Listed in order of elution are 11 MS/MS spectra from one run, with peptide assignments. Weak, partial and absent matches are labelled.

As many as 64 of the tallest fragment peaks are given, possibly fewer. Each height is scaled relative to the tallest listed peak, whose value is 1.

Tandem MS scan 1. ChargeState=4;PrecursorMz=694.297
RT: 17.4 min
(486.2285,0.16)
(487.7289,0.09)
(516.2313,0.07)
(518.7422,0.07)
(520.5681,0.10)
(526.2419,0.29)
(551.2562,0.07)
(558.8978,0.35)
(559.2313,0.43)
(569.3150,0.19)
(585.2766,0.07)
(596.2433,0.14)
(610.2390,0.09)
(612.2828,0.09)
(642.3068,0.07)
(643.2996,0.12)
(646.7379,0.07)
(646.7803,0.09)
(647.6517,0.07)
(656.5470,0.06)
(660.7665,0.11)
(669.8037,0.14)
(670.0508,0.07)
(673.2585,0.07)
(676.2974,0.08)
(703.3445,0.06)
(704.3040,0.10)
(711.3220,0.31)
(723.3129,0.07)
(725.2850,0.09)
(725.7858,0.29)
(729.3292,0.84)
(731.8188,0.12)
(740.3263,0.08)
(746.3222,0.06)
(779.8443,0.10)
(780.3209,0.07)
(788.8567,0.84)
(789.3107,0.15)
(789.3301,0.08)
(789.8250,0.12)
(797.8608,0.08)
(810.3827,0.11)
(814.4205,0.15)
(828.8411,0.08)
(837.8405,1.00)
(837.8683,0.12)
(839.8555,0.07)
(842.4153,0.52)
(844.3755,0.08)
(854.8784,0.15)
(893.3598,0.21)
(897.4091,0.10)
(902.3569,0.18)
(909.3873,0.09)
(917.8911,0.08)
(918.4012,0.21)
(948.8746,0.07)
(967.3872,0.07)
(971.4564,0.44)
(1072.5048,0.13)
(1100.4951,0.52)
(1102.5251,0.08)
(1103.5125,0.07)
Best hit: ARPMEGSLEEPQETSHSGS[Phospho]DKEHR
Estimated confidence: low
Alternatives: ARPMEGSLEEPQETSHS[Phospho]GSDKEHR (very low); ARPMEGSLEEPQETS[Phospho]HSGSDKEHR (very low)
Source protein: Regulator of nonsense transcripts 3A (UPF3A, Q9H1J1)
Peak labels (top candidate):
486.2285  b9++
558.8978  y14+++
559.2313  y14+++ iso1
569.3150  y4
585.2766  b5
610.2390  y10++
642.3068  b6
660.7665  y11++
669.8037  prec-H3PO4++++
670.0508  prec-H3PO4++++ iso1
676.2974  y12-H3PO4++
711.3220  b7-H2O
725.2850  y12++
729.3292  b7
740.3263  y13-H3PO4++
780.3209  y13-H2O++
788.8567  y14-H3PO4++
789.3301  y13++
789.8250  y13++ iso1
810.3827  y7-H3PO4
814.4205  a8
828.8411  y14-H2O++
837.8405  y14++
842.4153  b8
893.3598  y15-H2O++
897.4091  y8-H3PO4
902.3569  y15++
917.8911  y16-H3PO4++
971.4564  b9
1072.5048  a10
1100.4951  b10

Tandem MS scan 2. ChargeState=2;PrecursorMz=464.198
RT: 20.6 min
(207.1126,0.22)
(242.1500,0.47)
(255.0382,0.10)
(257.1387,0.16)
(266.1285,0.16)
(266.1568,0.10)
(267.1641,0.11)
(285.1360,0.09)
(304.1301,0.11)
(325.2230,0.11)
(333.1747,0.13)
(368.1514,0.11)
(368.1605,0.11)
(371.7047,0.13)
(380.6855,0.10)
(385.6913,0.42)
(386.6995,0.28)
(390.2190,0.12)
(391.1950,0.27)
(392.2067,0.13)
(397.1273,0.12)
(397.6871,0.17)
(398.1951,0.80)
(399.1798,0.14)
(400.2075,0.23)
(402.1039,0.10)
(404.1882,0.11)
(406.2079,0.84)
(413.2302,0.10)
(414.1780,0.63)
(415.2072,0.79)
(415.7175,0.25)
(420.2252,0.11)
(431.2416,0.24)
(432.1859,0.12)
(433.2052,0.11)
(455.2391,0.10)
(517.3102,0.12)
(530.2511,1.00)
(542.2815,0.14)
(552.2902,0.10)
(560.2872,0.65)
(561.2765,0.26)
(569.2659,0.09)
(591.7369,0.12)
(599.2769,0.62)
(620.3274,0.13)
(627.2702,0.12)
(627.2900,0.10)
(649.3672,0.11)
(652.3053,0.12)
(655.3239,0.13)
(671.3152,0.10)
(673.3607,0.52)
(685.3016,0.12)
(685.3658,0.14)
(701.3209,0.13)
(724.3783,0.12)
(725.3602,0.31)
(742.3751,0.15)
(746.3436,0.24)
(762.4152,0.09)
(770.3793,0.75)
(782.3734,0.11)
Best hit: SS[Phospho]LEFHK
Estimated confidence: low
Alternatives: S[Phospho]SLEFHK (very low)
Source protein: XIAP-associated factor 1 (XAF1, Q6GPH4)
Peak labels (top candidate):
255.0382  b2
371.7047  y6-H3PO4++
399.1798  b4-H3PO4
413.2302  y3-H2O
415.2072  prec-H3PO4++
431.2416  y3
542.2815  y4-H2O
560.2872  y4
673.3607  y5
742.3751  y6-H3PO4

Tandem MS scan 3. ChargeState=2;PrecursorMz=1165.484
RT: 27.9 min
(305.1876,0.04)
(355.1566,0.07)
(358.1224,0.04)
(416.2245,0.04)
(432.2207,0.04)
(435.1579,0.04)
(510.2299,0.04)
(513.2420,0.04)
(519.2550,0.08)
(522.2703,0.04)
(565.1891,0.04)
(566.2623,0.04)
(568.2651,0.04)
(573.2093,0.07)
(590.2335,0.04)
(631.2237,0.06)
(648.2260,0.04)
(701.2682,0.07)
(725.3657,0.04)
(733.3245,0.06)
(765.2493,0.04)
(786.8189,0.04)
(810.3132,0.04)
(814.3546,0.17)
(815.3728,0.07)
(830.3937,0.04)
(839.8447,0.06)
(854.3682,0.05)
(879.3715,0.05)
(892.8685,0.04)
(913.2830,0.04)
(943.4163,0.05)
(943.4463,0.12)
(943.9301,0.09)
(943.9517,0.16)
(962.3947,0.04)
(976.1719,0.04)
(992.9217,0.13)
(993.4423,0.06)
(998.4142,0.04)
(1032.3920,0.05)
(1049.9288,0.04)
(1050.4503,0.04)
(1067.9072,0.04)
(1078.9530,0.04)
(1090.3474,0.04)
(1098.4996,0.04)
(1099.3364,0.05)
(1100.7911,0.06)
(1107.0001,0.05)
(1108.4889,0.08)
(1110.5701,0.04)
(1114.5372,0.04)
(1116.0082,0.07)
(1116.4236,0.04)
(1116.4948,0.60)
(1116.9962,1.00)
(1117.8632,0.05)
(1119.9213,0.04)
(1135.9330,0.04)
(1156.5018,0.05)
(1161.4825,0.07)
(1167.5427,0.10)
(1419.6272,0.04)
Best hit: SSGDPEQIKEDS[Phospho]LSEESADAR
Estimated confidence: low
Alternatives: SSGDPEQIKEDSLS[Phospho]EESADAR (low); SSGDPEQIKEDSLSEES[Phospho]ADAR (very low)
Source protein: Serine/threonine-protein kinase RIO2 (RIOK2, Q9BVS4)
Peak labels (top candidate):
355.1566  int PEQ
432.2207  y4
519.2550  y5
573.2093  b6
701.2682  b7
814.3546  b8
830.3937  y15-H3PO4++
879.3715  y15++
943.4463  y17-H3PO4++
943.9517  y17-H3PO4++ iso1
1049.9288  y18++
1116.4948  prec-H3PO4++
1116.9962  prec-H3PO4++ iso1
1156.5018  prec-H2O++
1161.4825  y11-H3PO4

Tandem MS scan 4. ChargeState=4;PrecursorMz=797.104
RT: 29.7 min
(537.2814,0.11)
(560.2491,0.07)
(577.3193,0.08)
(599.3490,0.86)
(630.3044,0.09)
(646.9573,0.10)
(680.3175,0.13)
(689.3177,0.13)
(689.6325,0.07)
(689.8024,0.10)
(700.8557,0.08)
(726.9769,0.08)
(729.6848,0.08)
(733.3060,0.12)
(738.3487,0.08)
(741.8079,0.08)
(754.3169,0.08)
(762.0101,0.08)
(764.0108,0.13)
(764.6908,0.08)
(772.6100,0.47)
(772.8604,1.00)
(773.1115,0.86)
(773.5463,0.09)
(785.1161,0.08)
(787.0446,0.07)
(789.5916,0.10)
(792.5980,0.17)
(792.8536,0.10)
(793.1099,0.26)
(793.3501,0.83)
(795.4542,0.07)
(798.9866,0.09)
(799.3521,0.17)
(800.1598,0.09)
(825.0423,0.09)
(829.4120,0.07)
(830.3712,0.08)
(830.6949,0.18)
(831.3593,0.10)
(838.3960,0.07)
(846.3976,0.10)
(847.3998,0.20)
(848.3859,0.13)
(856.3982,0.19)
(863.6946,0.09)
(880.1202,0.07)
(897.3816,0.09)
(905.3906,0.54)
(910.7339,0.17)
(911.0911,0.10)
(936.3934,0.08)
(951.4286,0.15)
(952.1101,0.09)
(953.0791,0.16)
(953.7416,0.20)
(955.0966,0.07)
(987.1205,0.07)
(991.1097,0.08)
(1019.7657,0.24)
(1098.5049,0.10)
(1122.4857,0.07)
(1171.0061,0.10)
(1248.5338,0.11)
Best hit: KAEESMGIGSEEKPGTGRDEAEMS[Phospho]PVVER
Estimated confidence: fairly high
Modified residues: phosphorylation on S24; Explained intensity: 50%; Source protein: Paralemmin-3 (PALM3, A6NDB9)
Peak labels:
560.2491  b11++
599.3490  y5
689.6325  y18+++
733.3060  b7
772.6100  prec-H3PO4++++
772.8604  prec-H3PO4++++ iso1
773.1115  prec-H3PO4++++ iso2
792.5980  prec-H2O++++
792.8536  prec-NH3++++
793.1099  prec-NH3++++ iso1
846.3976  b8
856.3982  y16-H3PO4++
897.3816  y7
905.3906  y16++
953.0791  y26+++
1019.7657  y28+++
1248.5338  b12

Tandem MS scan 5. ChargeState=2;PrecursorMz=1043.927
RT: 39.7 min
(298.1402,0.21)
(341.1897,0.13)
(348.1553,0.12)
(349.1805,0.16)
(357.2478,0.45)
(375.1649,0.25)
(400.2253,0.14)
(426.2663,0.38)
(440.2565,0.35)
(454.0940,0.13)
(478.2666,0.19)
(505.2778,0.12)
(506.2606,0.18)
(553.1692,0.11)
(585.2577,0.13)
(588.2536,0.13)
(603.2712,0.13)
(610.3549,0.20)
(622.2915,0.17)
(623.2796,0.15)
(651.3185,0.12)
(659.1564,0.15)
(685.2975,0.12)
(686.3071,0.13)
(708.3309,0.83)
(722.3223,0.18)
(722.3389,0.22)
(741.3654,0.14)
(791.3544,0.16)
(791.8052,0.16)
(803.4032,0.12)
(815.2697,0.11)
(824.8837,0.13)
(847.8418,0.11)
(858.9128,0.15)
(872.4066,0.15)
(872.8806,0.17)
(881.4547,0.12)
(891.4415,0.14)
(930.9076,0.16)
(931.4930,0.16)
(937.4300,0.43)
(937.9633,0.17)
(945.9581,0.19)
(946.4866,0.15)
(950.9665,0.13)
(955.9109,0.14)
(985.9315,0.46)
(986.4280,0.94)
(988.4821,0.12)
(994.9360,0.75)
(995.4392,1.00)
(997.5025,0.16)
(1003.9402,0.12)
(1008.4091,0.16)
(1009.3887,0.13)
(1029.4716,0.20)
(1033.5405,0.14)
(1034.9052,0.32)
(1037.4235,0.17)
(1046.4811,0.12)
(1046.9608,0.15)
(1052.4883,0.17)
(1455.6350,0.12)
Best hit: ASSFLDTSKDC[Carbamidomethyl]S[Phospho]PSS[Phospho]PLK
Estimated confidence: fairly high
Alternatives: ASSFLDTSKDC[Carbamidomethyl]S[Phospho]PS[Phospho]SPLK (very low)
Modified residues: carbamidomethylation on C11, phosphorylation on S12 and phosphorylation on S15; Explained intensity: 37%; Source protein: DmX-like protein 1 (DMXL1, Q9Y485)
Peak labels (top candidate):
357.2478  y3
375.1649  b4-H2O
426.2663  y4-H3PO4
478.2666  a5
506.2606  b5
603.2712  b6-H2O
610.3549  y6-H3PO4
708.3309  y6
722.3389  b7
791.3544  b8-H2O
847.8418  y14++
994.9360  prec-H3PO4++
995.4392  prec-H3PO4++ iso1
1008.4091  y17++
1052.4883  b10

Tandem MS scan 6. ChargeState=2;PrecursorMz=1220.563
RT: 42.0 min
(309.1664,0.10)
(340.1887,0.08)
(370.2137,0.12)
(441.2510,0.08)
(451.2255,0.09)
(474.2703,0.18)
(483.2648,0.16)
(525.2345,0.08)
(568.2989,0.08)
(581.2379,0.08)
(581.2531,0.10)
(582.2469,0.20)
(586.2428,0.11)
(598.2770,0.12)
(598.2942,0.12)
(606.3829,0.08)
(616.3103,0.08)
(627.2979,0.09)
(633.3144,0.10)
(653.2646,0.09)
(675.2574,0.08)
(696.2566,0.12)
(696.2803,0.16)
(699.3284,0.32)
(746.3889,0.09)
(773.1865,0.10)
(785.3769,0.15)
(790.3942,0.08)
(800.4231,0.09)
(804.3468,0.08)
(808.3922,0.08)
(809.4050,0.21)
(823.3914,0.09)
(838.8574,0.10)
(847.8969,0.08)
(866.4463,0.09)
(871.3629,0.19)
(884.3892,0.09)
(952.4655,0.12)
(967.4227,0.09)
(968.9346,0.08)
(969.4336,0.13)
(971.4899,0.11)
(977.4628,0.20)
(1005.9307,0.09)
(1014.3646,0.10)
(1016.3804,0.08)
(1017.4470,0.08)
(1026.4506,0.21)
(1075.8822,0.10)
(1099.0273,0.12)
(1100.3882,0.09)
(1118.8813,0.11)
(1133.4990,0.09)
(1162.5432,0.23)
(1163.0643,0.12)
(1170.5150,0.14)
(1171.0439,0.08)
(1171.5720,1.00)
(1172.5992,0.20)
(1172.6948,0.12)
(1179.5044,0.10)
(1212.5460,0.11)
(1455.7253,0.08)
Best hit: SLRGSDALS[Phospho]ETSSVSHIEDLEK
Estimated confidence: low
Alternatives: SLRGS[Phospho]DALSETSSVSHIEDLEK (very low); S[Phospho]LRGSDALSETSSVSHIEDLEK (very low); SLRGSDALSETSSVS[Phospho]HIEDLEK (very low)
Source protein: Pyridoxal-dependent decarboxylase domain-containing protein 1 (PDXDC1, Q6P996)
Peak labels (top candidate):
483.2648  b5-H2O
598.2942  b6-H2O
616.3103  b6
633.3144  y5
746.3889  y6
800.4231  b8
838.8574  b16-H2O++
952.4655  y8-H2O
967.4227  b9
968.9346  b18++
969.4336  b18++ iso1
977.4628  b19-H3PO4++
1017.4470  b19-H2O++
1026.4506  b19++
1171.5720  prec-H3PO4++
1179.5044  b11-H2O

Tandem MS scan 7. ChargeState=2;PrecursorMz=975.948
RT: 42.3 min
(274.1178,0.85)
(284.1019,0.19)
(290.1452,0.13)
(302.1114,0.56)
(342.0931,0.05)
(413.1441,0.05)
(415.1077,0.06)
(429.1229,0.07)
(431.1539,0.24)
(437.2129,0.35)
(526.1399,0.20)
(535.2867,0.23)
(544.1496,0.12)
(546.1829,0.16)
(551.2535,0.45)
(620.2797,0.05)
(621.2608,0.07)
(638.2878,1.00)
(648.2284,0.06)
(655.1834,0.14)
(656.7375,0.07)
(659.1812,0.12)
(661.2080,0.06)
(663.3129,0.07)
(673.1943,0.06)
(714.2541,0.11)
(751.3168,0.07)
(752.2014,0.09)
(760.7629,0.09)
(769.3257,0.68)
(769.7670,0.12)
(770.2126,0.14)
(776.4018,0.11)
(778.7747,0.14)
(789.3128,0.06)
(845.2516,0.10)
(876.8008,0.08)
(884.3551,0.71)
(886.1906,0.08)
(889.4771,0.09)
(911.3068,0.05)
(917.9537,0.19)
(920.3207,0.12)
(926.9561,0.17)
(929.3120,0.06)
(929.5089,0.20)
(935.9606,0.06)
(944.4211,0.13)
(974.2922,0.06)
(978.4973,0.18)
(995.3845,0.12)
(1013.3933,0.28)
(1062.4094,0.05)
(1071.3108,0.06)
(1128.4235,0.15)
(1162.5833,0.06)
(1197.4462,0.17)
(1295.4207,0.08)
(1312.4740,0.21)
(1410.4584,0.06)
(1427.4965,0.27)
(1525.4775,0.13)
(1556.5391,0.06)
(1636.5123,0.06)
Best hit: HGSGPNIILTGDSS[Phospho]PGFSK
Estimated confidence: low
Alternatives: HGSGPNIILTGDS[Phospho]SPGFSK (very low)
Source protein: CREB-regulated transcription coactivator 2 (CRTC2, Q53ET0)
Peak labels (top candidate):
535.2867  y5
663.3129  b7
776.4018  b8
789.3128  y7
889.4771  b9
926.9561  prec-H3PO4++
1062.4094  y10
1162.5833  b12

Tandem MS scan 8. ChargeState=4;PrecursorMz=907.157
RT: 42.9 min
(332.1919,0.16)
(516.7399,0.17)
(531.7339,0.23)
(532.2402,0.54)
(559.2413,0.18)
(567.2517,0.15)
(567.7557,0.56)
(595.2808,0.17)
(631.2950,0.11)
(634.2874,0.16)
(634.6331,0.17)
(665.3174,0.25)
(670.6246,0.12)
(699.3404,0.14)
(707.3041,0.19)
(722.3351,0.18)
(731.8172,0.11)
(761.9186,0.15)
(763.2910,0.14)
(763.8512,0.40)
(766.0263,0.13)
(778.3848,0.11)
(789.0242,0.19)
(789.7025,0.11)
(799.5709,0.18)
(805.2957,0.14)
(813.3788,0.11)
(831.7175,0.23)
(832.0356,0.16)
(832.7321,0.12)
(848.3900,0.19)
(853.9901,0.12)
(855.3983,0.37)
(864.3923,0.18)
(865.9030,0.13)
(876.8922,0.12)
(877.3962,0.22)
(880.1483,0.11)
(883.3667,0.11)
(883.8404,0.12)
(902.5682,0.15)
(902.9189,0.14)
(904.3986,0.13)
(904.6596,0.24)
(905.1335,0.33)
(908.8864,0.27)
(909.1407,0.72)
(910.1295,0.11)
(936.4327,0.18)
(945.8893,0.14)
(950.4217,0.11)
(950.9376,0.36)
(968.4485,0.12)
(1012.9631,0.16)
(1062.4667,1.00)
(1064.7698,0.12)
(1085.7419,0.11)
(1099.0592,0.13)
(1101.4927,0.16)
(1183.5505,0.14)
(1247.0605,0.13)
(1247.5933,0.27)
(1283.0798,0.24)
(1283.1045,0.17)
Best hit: SLHTAS[Phospho]PSHSTQVLPEFPPAEAQAPDQTDSSGQK
Estimated confidence: very low
Alternatives: S[Phospho]LHTASPSHSTQVLPEFPPAEAQAPDQTDSSGQK (very low); SLHT[Phospho]ASPSHSTQVLPEFPPAEAQAPDQTDSSGQK (very low); SLHTASPS[Phospho]HSTQVLPEFPPAEAQAPDQTDSSGQK (very low)
Source protein: Membrane-associated guanylate kinase, WW and PDZ domain-containing protein 1 (MAGI1, Q96QZ7)
Peak labels (top candidate):
332.1919  y3
531.7339  y10++
567.2517  y11++
631.2950  y12++
707.3041  b13++
722.3351  y7
763.8512  b14++
789.0242  b22+++
831.7175  b23+++
855.3983  b24+++
876.8922  b16++
877.3962  b16++ iso1
902.9189  prec-NH3++++
950.4217  b17++
1062.4667  y10
1247.0605  b23++

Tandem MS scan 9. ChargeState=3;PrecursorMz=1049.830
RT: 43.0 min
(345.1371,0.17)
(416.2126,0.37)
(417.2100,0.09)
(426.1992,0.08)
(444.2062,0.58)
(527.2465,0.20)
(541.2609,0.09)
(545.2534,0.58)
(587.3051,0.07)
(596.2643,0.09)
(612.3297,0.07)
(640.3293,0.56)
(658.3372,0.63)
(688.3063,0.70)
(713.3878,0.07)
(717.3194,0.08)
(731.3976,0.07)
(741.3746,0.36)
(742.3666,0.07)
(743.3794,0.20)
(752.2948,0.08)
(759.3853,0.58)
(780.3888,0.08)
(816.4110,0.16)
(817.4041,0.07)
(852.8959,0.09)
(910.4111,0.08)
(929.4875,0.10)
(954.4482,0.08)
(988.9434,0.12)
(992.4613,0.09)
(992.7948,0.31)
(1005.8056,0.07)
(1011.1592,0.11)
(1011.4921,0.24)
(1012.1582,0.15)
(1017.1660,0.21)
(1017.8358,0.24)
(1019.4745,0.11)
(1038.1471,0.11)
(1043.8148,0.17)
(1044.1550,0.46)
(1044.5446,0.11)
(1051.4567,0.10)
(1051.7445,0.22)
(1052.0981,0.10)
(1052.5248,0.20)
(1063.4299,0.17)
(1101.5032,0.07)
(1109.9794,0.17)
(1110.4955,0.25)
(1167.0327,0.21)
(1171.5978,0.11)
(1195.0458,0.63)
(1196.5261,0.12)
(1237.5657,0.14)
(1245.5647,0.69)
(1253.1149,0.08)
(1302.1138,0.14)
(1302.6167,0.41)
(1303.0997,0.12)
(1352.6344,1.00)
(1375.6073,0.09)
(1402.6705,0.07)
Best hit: ATDGVTLTGINQTGDQSLPSKPSSVSSY[Phospho]EK
Estimated confidence: fairly high
Modified residues: phosphorylation on Y28; Explained intensity: 71%; Source protein: Isoform 2 of Protein kinase C and casein kinase substrate in neurons protein 2 (PACSIN2, Q9UNF0-2)
Peak labels:
345.1371  b4
416.2126  a5
426.1992  b5-H2O
444.2062  b5
527.2465  b6-H2O
545.2534  b6
596.2643  y10++
640.3293  b7-H2O
658.3372  b7
688.3063  y12++
741.3746  b8-H2O
759.3853  b8
816.4110  b9
929.4875  b10
988.9434  y18++
992.4613  y28+++
992.7948  y28+++ iso1
1017.1660  prec-H3PO4+++
1043.8148  prec-H2O+++
1044.1550  prec-NH3+++
1063.4299  y9
1109.9794  y20++
1171.5978  b12
1195.0458  y22++
1245.5647  y23++
1302.1138  y24++
1302.6167  y24++ iso1
1352.6344  y25++
1375.6073  y12

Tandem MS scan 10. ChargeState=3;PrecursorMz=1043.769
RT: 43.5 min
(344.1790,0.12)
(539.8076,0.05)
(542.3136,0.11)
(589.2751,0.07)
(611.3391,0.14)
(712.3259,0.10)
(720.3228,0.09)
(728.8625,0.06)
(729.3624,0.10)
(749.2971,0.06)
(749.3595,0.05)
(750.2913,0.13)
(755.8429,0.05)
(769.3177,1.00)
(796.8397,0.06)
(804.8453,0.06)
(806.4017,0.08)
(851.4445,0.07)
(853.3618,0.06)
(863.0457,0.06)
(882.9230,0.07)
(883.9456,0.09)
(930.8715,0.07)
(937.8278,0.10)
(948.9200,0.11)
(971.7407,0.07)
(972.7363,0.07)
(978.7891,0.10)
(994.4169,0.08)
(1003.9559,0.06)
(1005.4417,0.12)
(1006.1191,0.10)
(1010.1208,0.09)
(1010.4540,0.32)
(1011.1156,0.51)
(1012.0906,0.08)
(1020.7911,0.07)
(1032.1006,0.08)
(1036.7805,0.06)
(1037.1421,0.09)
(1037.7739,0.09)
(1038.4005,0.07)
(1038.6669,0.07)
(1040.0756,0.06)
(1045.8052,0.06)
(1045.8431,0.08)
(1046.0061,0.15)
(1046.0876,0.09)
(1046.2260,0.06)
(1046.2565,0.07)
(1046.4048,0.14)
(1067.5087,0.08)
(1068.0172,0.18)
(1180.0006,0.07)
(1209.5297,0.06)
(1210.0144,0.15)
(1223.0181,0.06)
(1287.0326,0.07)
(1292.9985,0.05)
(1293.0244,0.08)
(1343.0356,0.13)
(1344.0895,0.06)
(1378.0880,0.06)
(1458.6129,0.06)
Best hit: [Gln->pyro-Glu]-QEASTGQSPEDHASLAPPLS[Phospho]PDHS[Phospho]SLEAK
Estimated confidence: very low
Alternatives: [Gln->pyro-Glu]-QEASTGQSPEDHASLAPPLS[Phospho]PDHSS[Phospho]LEAK (very low); [Gln->pyro-Glu]-QEASTGQSPEDHASLAPPLSPDHS[Phospho]S[Phospho]LEAK (very low)
Peak labels (top candidate):
720.3228  y13-H3PO4++
755.8429  y14-H3PO4++
769.3177  y13++
796.8397  b16++
804.8453  y14++
1011.1156  prec-H3PO4+++
1037.7739  prec-H2O+++
1046.4048  y9-NH3
1223.0181  y22++
1287.0326  y23++

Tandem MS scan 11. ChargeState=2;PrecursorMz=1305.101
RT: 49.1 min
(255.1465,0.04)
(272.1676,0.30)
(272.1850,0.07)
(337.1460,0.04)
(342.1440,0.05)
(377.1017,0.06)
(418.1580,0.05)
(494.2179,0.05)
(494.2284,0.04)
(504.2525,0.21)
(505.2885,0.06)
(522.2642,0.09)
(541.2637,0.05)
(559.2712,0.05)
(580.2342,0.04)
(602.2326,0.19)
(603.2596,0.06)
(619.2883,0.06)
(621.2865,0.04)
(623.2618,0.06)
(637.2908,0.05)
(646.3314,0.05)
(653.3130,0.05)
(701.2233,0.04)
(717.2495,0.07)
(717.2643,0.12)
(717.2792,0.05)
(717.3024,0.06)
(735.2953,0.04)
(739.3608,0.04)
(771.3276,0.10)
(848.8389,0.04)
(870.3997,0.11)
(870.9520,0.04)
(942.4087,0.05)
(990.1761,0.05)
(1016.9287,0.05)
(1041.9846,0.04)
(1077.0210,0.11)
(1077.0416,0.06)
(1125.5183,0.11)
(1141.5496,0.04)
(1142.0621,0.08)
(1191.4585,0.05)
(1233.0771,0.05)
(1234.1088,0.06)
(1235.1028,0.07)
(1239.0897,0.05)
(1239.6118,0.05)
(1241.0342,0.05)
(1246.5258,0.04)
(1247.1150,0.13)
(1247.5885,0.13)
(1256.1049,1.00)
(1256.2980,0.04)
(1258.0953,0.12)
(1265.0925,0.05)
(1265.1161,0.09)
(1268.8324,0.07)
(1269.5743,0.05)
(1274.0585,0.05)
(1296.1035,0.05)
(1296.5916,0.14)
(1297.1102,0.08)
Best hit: MVEPENAVTITPLRPEDDYS[Phospho]PR
Estimated confidence: fairly high
Modified residues: phosphorylation on S20; Explained intensity: 48%; Source protein: Protein scribble homolog (SCRIB, Q14160)
Peak labels:
255.1465  y2-NH3
272.1676  y2
342.1440  b3-H2O
504.2525  y4-H3PO4
602.2326  y4
619.2883  y5-H3PO4
717.2643  y5
771.3276  b7
870.3997  b8
870.9520  y15-H3PO4++
1077.0210  b19-H2O++
1125.5183  y19++
1256.1049  prec-H3PO4++
1296.1035  prec-H2O++
1296.5916  prec-NH3++

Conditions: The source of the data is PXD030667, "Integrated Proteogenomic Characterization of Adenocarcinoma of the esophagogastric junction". Organism(s): Homo sapiens. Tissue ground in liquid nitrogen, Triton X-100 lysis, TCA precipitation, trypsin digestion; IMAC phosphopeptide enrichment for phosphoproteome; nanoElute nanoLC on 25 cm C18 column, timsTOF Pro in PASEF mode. enzyme=trypsin.